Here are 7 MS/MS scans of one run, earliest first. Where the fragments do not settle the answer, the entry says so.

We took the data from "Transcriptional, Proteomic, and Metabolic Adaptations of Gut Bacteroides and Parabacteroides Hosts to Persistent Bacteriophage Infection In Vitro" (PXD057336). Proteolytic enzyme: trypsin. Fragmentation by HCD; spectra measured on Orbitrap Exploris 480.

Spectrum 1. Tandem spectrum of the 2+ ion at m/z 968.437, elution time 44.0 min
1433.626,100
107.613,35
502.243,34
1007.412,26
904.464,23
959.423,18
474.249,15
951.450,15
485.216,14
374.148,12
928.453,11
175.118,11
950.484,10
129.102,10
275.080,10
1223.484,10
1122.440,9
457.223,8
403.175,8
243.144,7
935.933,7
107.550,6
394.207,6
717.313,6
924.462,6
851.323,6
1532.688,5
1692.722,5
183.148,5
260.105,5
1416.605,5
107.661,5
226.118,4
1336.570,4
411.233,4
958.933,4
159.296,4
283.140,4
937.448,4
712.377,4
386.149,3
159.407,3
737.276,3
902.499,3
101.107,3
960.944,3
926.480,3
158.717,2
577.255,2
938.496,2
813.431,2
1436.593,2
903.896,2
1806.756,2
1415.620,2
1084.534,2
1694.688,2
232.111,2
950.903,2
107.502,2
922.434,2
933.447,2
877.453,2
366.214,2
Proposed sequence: KNC[Carbamidomethyl]VPLTDGVNC[Carbamidomethyl]GNC[Carbamidomethyl]AR as its M+1 isotope (prob. 0.99)
Marked peaks:
1433.626,100 [y13]
107.613,35 [n/a]
502.243,34 [b4]
1007.412,26 [y9]
904.464,23 [n/a]
959.423,18 [precursor-NH3++]
474.249,15 [a4]
951.450,15 [n/a]
485.216,14 [b4-NH3]
374.148,12 [NC[Carbamidomethyl]V internal]
928.453,11 [b8]
175.118,11 [y1]
950.484,10 [n/a]
129.102,10 [n/a]
275.080,10 [NC[Carbamidomethyl] internal]
1223.484,10 [y11]
1122.440,9 [y10]
457.223,8 [n/a]
403.175,8 [b3]
243.144,7 [b2]
935.933,7 [n/a]
107.550,6 [n/a]
394.207,6 [n/a]
717.313,6 [y13++]
924.462,6 [n/a]
851.323,6 [y7]
1532.688,5 [y14]
1692.722,5 [y15]
183.148,5 [n/a]
260.105,5 [C[Carbamidomethyl]V internal]
1416.605,5 [y13-NH3]
107.661,5 [n/a]
226.118,4 [b2-NH3]
1336.570,4 [y12]
411.233,4 [n/a]
958.933,4 [precursor-H2O++]
159.296,4 [n/a]
283.140,4 [n/a]
937.448,4 [n/a]
712.377,4 [b6]
386.149,3 [b3-NH3]
159.407,3 [n/a]
737.276,3 [y6]
902.499,3 [n/a]
101.107,3 [a1]
960.944,3 [n/a]
926.480,3 [n/a]
158.717,2 [n/a]
577.255,2 [y5]
938.496,2 [n/a]
813.431,2 [b7]
1436.593,2 [n/a]
903.896,2 [n/a]
1806.756,2 [y16]
1415.620,2 [n/a]
1084.534,2 [b10]
1694.688,2 [n/a]
232.111,2 [C[Carbamidomethyl]V-CO internal]
950.903,2 [n/a]
107.502,2 [n/a]
922.434,2 [n/a]
933.447,2 [n/a]
877.453,2 [n/a]
366.214,2 [n/a]

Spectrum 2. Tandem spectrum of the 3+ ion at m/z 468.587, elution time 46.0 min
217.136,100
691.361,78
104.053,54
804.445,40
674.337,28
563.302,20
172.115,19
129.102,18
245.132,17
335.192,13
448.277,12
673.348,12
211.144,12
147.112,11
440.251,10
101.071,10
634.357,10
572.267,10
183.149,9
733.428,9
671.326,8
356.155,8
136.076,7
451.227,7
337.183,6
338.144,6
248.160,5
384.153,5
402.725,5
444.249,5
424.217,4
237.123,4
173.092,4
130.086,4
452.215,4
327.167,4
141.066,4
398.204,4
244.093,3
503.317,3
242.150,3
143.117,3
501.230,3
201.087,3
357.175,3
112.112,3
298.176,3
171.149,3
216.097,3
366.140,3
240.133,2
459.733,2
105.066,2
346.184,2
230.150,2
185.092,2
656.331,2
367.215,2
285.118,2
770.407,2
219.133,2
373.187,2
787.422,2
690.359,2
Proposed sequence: KEN[Deamidated]GAAVVMDLKK (prob. 0.55)
Marked peaks:
217.136,100 [n/a]
691.361,78 [n/a]
104.053,54 [M immonium]
804.445,40 [n/a]
674.337,28 [n/a]
563.302,20 [n/a]
172.115,19 [n/a]
129.102,18 [y1-H2O]
245.132,17 [n/a]
335.192,13 [n/a]
448.277,12 [n/a]
673.348,12 [n/a]
211.144,12 [n/a]
147.112,11 [y1]
440.251,10 [n/a]
101.071,10 [n/a]
634.357,10 [y5]
572.267,10 [b6]
183.149,9 [n/a]
733.428,9 [y6]
671.326,8 [b7]
356.155,8 [n/a]
136.076,7 [n/a]
451.227,7 [b9++]
337.183,6 [n/a]
338.144,6 [n/a]
248.160,5 [n/a]
384.153,5 [n/a]
402.725,5 [n/a]
444.249,5 [n/a]
424.217,4 [n/a]
237.123,4 [n/a]
173.092,4 [n/a]
130.086,4 [y1-NH3]
452.215,4 [n/a]
327.167,4 [b7-H2O++]
141.066,4 [n/a]
398.204,4 [n/a]
244.093,3 [N[Deamidated]GA internal]
503.317,3 [y4]
242.150,3 [AAV internal]
143.117,3 [n/a]
501.230,3 [b5]
201.087,3 [n/a]
357.175,3 [n/a]
112.112,3 [n/a]
298.176,3 [n/a]
171.149,3 [n/a]
216.097,3 [n/a]
366.140,3 [n/a]
240.133,2 [b2-H2O]
459.733,2 [n/a]
105.066,2 [n/a]
346.184,2 [n/a]
230.150,2 [a2]
185.092,2 [n/a]
656.331,2 [n/a]
367.215,2 [y6++]
285.118,2 [n/a]
770.407,2 [b8]
219.133,2 [n/a]
373.187,2 [n/a]
787.422,2 [n/a]
690.359,2 [n/a]

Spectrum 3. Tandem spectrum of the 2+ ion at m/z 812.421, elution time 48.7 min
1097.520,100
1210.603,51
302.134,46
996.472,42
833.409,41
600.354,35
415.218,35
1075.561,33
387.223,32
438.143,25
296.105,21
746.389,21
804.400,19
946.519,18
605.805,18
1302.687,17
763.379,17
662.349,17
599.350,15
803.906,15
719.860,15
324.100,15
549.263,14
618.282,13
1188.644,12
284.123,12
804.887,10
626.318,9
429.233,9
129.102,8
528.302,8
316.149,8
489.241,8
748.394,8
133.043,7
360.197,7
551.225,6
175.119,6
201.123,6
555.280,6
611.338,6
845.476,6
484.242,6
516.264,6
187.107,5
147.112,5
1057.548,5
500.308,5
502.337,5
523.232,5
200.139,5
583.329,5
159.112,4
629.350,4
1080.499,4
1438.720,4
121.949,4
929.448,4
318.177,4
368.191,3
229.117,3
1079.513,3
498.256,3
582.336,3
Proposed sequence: VSDIIVYSKEEANR as its M+1 isotope (prob. 0.99)
Marked peaks:
1097.520,100 [n/a]
1210.603,51 [n/a]
302.134,46 [b3]
996.472,42 [y8]
833.409,41 [y7]
600.354,35 [n/a]
415.218,35 [b4]
1075.561,33 [n/a]
387.223,32 [a4]
438.143,25 [n/a]
296.105,21 [n/a]
746.389,21 [n/a]
804.400,19 [n/a]
946.519,18 [n/a]
605.805,18 [n/a]
1302.687,17 [n/a]
763.379,17 [n/a]
662.349,17 [n/a]
599.350,15 [n/a]
803.906,15 [n/a]
719.860,15 [n/a]
324.100,15 [n/a]
549.263,14 [n/a]
618.282,13 [y5]
1188.644,12 [n/a]
284.123,12 [b3-H2O]
804.887,10 [n/a]
626.318,9 [n/a]
429.233,9 [SDII internal]
129.102,8 [n/a]
528.302,8 [b5]
316.149,8 [SDI internal]
489.241,8 [y4]
748.394,8 [n/a]
133.043,7 [n/a]
360.197,7 [y3]
551.225,6 [n/a]
175.119,6 [y1]
201.123,6 [n/a]
555.280,6 [n/a]
611.338,6 [n/a]
845.476,6 [n/a]
484.242,6 [n/a]
516.264,6 [n/a]
187.107,5 [b2]
147.112,5 [n/a]
1057.548,5 [n/a]
500.308,5 [a5]
502.337,5 [n/a]
523.232,5 [n/a]
200.139,5 [n/a]
583.329,5 [n/a]
159.112,4 [a2]
629.350,4 [n/a]
1080.499,4 [n/a]
1438.720,4 [n/a]
121.949,4 [n/a]
929.448,4 [n/a]
318.177,4 [n/a]
368.191,3 [n/a]
229.117,3 [n/a]
1079.513,3 [n/a]
498.256,3 [n/a]
582.336,3 [n/a]

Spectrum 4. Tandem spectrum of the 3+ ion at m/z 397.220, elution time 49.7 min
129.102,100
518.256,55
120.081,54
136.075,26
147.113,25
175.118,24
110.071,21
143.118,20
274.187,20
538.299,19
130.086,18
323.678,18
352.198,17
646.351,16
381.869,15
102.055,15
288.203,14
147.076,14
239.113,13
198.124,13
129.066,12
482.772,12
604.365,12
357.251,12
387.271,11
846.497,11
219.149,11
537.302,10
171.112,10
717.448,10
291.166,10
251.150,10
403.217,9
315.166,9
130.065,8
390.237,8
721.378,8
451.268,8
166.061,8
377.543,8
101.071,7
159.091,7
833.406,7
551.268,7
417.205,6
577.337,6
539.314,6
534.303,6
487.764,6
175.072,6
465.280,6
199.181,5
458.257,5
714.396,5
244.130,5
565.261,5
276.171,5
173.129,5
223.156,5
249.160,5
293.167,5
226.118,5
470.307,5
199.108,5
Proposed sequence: THILGQSYLR as its M+2 isotope (prob. 0.55) or THILGQ[Deamidated]SYLR as its M+1 isotope (prob. 0.30)
A deamidated peptide is hard to tell from a heavier isotope of the unmodified one.
Marked peaks, assuming the first:
129.102,100 [n/a]
518.256,55 [n/a]
120.081,54 [n/a]
136.075,26 [Y immonium]
147.113,25 [n/a]
175.118,24 [y1]
110.071,21 [H immonium]
143.118,20 [n/a]
274.187,20 [n/a]
538.299,19 [y4]
130.086,18 [n/a]
323.678,18 [n/a]
352.198,17 [b3]
646.351,16 [n/a]
381.869,15 [n/a]
102.055,15 [n/a]
288.203,14 [y2]
147.076,14 [n/a]
239.113,13 [b2]
198.124,13 [n/a]
129.066,12 [n/a]
482.772,12 [n/a]
604.365,12 [n/a]
357.251,12 [n/a]
387.271,11 [n/a]
846.497,11 [n/a]
219.149,11 [n/a]
537.302,10 [n/a]
171.112,10 [n/a]
717.448,10 [n/a]
291.166,10 [n/a]
251.150,10 [n/a]
403.217,9 [n/a]
315.166,9 [n/a]
130.065,8 [n/a]
390.237,8 [n/a]
721.378,8 [n/a]
451.268,8 [y3]
166.061,8 [n/a]
377.543,8 [n/a]
101.071,7 [Q immonium]
159.091,7 [n/a]
833.406,7 [n/a]
551.268,7 [n/a]
417.205,6 [n/a]
577.337,6 [n/a]
539.314,6 [n/a]
534.303,6 [n/a]
487.764,6 [n/a]
175.072,6 [n/a]
465.280,6 [b4]
199.181,5 [n/a]
458.257,5 [n/a]
714.396,5 [n/a]
244.130,5 [n/a]
565.261,5 [n/a]
276.171,5 [n/a]
173.129,5 [n/a]
223.156,5 [n/a]
249.160,5 [n/a]
293.167,5 [n/a]
226.118,5 [n/a]
470.307,5 [n/a]
199.108,5 [n/a]

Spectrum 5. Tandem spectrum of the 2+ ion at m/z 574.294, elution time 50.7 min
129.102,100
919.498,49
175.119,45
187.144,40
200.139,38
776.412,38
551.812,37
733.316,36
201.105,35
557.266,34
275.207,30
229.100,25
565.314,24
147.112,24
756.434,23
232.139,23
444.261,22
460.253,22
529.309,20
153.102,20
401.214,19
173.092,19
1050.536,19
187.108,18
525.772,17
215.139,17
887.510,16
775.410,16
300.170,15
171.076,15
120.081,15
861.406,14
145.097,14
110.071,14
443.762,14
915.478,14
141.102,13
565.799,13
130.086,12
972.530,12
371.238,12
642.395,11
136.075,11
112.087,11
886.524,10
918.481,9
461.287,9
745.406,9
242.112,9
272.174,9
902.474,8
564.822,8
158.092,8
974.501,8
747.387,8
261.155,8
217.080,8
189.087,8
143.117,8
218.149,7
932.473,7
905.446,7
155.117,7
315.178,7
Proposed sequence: PMYNLKPER (prob. 0.90)
Marked peaks:
129.102,100 [n/a]
919.498,49 [y7]
175.119,45 [y1]
187.144,40 [n/a]
200.139,38 [n/a]
776.412,38 [n/a]
551.812,37 [n/a]
733.316,36 [n/a]
201.105,35 [a2]
557.266,34 [n/a]
275.207,30 [n/a]
229.100,25 [b2]
565.314,24 [n/a]
147.112,24 [n/a]
756.434,23 [y6]
232.139,23 [n/a]
444.261,22 [n/a]
460.253,22 [y7++]
529.309,20 [y4]
153.102,20 [n/a]
401.214,19 [y3]
173.092,19 [n/a]
1050.536,19 [y8]
187.108,18 [n/a]
525.772,17 [y8++]
215.139,17 [n/a]
887.510,16 [n/a]
775.410,16 [n/a]
300.170,15 [n/a]
171.076,15 [n/a]
120.081,15 [n/a]
861.406,14 [n/a]
145.097,14 [n/a]
110.071,14 [n/a]
443.762,14 [n/a]
915.478,14 [n/a]
141.102,13 [n/a]
565.799,13 [n/a]
130.086,12 [n/a]
972.530,12 [n/a]
371.238,12 [n/a]
642.395,11 [y5]
136.075,11 [Y immonium]
112.087,11 [R-NH3 immonium]
886.524,10 [n/a]
918.481,9 [n/a]
461.287,9 [n/a]
745.406,9 [n/a]
242.112,9 [n/a]
272.174,9 [n/a]
902.474,8 [y7-NH3]
564.822,8 [n/a]
158.092,8 [y1-NH3]
974.501,8 [n/a]
747.387,8 [b6]
261.155,8 [n/a]
217.080,8 [n/a]
189.087,8 [n/a]
143.117,8 [n/a]
218.149,7 [n/a]
932.473,7 [n/a]
905.446,7 [n/a]
155.117,7 [n/a]
315.178,7 [n/a]

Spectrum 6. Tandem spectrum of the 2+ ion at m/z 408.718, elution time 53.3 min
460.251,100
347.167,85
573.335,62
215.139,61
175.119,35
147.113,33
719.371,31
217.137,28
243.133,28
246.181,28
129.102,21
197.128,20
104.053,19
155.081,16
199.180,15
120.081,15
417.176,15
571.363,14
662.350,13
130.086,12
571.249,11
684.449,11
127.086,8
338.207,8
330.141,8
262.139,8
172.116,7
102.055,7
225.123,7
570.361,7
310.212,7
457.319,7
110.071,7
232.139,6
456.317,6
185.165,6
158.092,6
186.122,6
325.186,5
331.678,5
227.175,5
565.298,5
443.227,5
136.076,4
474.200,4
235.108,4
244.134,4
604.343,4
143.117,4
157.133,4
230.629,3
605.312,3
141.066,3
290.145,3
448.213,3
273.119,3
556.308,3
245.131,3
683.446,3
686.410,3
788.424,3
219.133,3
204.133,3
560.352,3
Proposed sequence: PGPGFDVK (prob. 0.99)
Marked peaks:
460.251,100 [n/a]
347.167,85 [n/a]
573.335,62 [n/a]
215.139,61 [n/a]
175.119,35 [n/a]
147.113,33 [y1]
719.371,31 [y7]
217.137,28 [n/a]
243.133,28 [n/a]
246.181,28 [y2]
129.102,21 [y1-H2O]
197.128,20 [n/a]
104.053,19 [n/a]
155.081,16 [b2]
199.180,15 [n/a]
120.081,15 [F immonium]
417.176,15 [PGFD internal]
571.363,14 [n/a]
662.350,13 [y6]
130.086,12 [y1-NH3]
571.249,11 [b6]
684.449,11 [n/a]
127.086,8 [a2]
338.207,8 [n/a]
330.141,8 [n/a]
262.139,8 [n/a]
172.116,7 [n/a]
102.055,7 [n/a]
225.123,7 [n/a]
570.361,7 [n/a]
310.212,7 [n/a]
457.319,7 [n/a]
110.071,7 [n/a]
232.139,6 [n/a]
456.317,6 [n/a]
185.165,6 [n/a]
158.092,6 [n/a]
186.122,6 [n/a]
325.186,5 [n/a]
331.678,5 [y6++]
227.175,5 [n/a]
565.298,5 [y5]
443.227,5 [n/a]
136.076,4 [n/a]
474.200,4 [n/a]
235.108,4 [n/a]
244.134,4 [n/a]
604.343,4 [n/a]
143.117,4 [n/a]
157.133,4 [n/a]
230.629,3 [n/a]
605.312,3 [n/a]
141.066,3 [n/a]
290.145,3 [n/a]
448.213,3 [n/a]
273.119,3 [n/a]
556.308,3 [n/a]
245.131,3 [n/a]
683.446,3 [n/a]
686.410,3 [n/a]
788.424,3 [n/a]
219.133,3 [n/a]
204.133,3 [n/a]
560.352,3 [n/a]

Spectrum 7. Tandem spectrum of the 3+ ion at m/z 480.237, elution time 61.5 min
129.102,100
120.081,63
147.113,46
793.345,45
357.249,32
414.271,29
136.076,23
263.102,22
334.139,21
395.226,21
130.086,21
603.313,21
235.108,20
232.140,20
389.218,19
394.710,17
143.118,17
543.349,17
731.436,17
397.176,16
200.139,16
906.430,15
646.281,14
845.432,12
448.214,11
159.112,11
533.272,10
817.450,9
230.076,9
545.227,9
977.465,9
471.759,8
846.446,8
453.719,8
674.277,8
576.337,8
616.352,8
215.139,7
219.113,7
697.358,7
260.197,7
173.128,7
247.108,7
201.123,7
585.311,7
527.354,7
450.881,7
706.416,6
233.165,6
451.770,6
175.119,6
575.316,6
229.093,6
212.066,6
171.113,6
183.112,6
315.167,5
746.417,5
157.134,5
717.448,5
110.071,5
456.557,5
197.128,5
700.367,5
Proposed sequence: AKDFALFTD[Dehydrated]TDGR (prob. 0.65) or AKDFALFT[Dehydrated]DTDGR (prob. 0.15)
These differ only in where the modification sits.
Marked peaks, assuming the first:
129.102,100 [n/a]
120.081,63 [F immonium]
147.113,46 [n/a]
793.345,45 [y7]
357.249,32 [n/a]
414.271,29 [n/a]
136.076,23 [n/a]
263.102,22 [n/a]
334.139,21 [DFA internal]
395.226,21 [n/a]
130.086,21 [n/a]
603.313,21 [n/a]
235.108,20 [n/a]
232.140,20 [y2]
389.218,19 [n/a]
394.710,17 [n/a]
143.118,17 [n/a]
543.349,17 [n/a]
731.436,17 [n/a]
397.176,16 [y7++]
200.139,16 [b2]
906.430,15 [y8]
646.281,14 [y6]
845.432,12 [n/a]
448.214,11 [y4]
159.112,11 [n/a]
533.272,10 [b5]
817.450,9 [n/a]
230.076,9 [n/a]
545.227,9 [y5]
977.465,9 [y9]
471.759,8 [n/a]
846.446,8 [n/a]
453.719,8 [y8++]
674.277,8 [n/a]
576.337,8 [n/a]
616.352,8 [n/a]
215.139,7 [n/a]
219.113,7 [n/a]
697.358,7 [n/a]
260.197,7 [n/a]
173.128,7 [n/a]
247.108,7 [n/a]
201.123,7 [n/a]
585.311,7 [n/a]
527.354,7 [n/a]
450.881,7 [n/a]
706.416,6 [n/a]
233.165,6 [n/a]
451.770,6 [n/a]
175.119,6 [y1]
575.316,6 [n/a]
229.093,6 [n/a]
212.066,6 [n/a]
171.113,6 [n/a]
183.112,6 [b2-NH3]
315.167,5 [b3]
746.417,5 [n/a]
157.134,5 [n/a]
717.448,5 [n/a]
110.071,5 [n/a]
456.557,5 [y12+++]
197.128,5 [n/a]
700.367,5 [n/a]